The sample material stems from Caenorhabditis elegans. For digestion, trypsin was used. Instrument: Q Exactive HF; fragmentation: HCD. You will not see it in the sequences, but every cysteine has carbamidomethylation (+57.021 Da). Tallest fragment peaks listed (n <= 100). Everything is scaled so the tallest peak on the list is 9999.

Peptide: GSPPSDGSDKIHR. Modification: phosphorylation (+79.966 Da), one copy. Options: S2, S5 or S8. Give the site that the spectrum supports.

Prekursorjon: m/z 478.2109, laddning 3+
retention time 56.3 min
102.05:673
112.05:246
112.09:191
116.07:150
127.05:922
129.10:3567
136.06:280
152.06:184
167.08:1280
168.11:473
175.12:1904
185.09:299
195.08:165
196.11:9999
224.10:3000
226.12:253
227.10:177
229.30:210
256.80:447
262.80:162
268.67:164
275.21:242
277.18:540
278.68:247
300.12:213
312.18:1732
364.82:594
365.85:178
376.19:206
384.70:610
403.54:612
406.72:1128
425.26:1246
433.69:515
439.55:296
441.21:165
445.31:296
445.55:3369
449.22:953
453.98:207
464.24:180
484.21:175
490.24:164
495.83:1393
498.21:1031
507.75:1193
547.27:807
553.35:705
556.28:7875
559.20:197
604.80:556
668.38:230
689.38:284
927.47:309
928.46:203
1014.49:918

There is a fit between y9^2 at 507.75, y10^2 at 556.28 and y9 at 1014.49 and S2, and none between y9^2 at 507.75, y10^2 at 556.28 and y9 at 1014.49 and S5. With the modification on S2 there is a fit to y7^2 at 406.72, y9^2 at 507.75 and y10^2 at 556.28; with it on S8 there is not. The modification sits at S2, so the peptide is GS(+79.97)PPSDGSDKIHR.

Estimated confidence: 0.99
Explained peaks:
* 175.12 = y1 +R
* 312.18 = y2 +H
* 425.26 = y3 +I
* 553.35 = y4 +K
* 277.18 = y4^2
* 668.38 = y5 +D
* 406.72 = y7^2 +GS
* 927.47 = y8 +D
* 464.24 = y8^2
* 1014.49 = y9 +S
* 507.75 = y9^2
* 556.28 = y10^2 +P
* 604.80 = y11^2 +P
* 403.54 = y11^3
* 268.67 = y4-NH3^2
* 547.27 = y10-H2O^2
* 127.05 = b2-H3PO4
* 224.10 = b3-H3PO4
* 445.55 = precursor-H3PO4^3
* 167.08 = int. PS-H2O
* 185.09 = int. PS
* 300.12 = int. PSD
* 559.20 = int. PSDGSD
* 112.09 = imm(R-NH3)